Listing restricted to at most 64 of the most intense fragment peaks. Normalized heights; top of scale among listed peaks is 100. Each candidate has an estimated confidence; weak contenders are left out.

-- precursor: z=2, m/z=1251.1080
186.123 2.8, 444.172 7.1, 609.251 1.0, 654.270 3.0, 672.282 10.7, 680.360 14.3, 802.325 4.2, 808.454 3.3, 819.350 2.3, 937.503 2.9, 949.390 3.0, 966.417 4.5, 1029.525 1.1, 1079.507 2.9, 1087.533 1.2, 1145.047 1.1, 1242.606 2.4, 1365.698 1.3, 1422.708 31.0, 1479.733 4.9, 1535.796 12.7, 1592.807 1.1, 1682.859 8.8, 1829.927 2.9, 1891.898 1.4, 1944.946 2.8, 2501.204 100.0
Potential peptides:
1. (+57.02)-GVDDLDFFIGDEAIEKPTYATK (10%)
2. GVD(+57.02)DLDFFIGDEAIEKPTYATK (10%)
3. GVDD(+57.02)LDFFIGDEAIEKPTYATK (10%)
Measured neutral mass: 2500.201 Da
Peak labels (top candidate):
186.123,a2
444.172,b4
654.270,b6-H2O
672.282,b6
680.360,y6
808.454,y7
819.350,b7
937.503,y8
966.417,b8
1029.525,y18 2+
1079.507,b9
1365.698,y12
1422.708,y13
1535.796,y14
1682.859,y15
1829.927,y16
1944.946,y17
2501.204,precursor

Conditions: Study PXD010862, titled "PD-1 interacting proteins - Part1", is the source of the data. Sample species: Mus musculus. Experimental condition: material: CD4+ effector T cells; extract: Strep-Tactin affinity purification of PD-1 complexes. Protease for the digest: trypsin. The peptides were measured on Orbitrap Fusion Lumos. The software merged each recognised isotope cluster into one peak at charge 1.